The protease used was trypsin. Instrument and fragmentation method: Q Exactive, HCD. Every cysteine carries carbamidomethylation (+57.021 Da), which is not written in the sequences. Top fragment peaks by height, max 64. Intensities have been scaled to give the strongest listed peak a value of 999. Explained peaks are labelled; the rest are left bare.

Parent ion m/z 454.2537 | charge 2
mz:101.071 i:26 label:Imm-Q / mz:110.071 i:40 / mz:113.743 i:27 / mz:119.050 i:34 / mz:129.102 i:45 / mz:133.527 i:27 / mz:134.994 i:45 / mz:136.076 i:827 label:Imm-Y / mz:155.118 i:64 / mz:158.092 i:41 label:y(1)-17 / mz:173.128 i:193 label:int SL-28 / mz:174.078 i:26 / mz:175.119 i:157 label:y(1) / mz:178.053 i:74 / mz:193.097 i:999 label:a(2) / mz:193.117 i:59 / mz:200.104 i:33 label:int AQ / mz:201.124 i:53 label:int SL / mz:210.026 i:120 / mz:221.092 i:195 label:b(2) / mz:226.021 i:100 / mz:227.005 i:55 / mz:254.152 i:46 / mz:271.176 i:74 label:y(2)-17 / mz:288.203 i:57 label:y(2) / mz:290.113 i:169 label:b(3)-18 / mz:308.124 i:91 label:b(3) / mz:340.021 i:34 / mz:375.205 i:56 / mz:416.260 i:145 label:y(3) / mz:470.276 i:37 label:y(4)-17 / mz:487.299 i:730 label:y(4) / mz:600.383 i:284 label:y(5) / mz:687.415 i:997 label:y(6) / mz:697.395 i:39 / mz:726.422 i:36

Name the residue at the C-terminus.
R, arginine.

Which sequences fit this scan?
GYSLAQIR (very strong)